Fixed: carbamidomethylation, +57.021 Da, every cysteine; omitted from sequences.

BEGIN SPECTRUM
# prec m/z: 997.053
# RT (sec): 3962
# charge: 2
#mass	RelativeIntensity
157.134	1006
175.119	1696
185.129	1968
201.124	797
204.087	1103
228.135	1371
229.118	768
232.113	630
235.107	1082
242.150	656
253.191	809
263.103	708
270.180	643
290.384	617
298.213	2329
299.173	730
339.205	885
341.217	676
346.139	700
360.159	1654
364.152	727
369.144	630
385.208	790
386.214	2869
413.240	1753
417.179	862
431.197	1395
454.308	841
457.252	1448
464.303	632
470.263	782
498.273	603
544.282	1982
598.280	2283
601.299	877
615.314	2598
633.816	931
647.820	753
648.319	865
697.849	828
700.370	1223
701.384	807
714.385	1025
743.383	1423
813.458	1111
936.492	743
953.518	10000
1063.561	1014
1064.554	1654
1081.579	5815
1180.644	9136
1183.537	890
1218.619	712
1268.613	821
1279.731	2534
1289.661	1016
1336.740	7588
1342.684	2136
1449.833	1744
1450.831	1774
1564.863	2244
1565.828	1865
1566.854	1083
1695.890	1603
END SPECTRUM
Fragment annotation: 175.119 (y1), 386.214 (y3), 457.252 (y4), 615.314 (y6), 743.383 (y7), 953.518 (y9), 1081.579 (y10), 1180.644 (y11), 1279.731 (y12), 1336.740 (y13), 1449.833 (y14), 1564.863 (y15), 1695.890 (y16), 185.129 (b2), 298.213 (b3), 544.282 (b5), 714.385 (b7), 813.458 (b8), 936.492 (y9-NH3), 1063.561 (y10-H2O), 1064.554 (y10-NH3), 157.134 (a2), 201.124 (internal DL-CO), 228.135 (internal VQ), 229.118 (internal DL), 242.150 (internal LQ), 270.180 (internal LGV), 299.173 (internal LQG), 339.205 (internal QPL), 360.159 (internal IMD), 385.208 (internal DLGV), 417.179 (internal MDLG), 431.197 (internal AIMD), 1450.831 (y14 isotope)
Putative peptide: LAIMDLGVVQPLQGTAPNR - high
Elemental formula: C87H149N25O26S | Theoretical neutral mass: 1992.0826 Da | Intensity explained: 72% | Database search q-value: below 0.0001 | Measured neutral mass: 1992.091 Da

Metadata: Proteolytic enzyme: trypsin. Tandem mass spectra were obtained by HCD.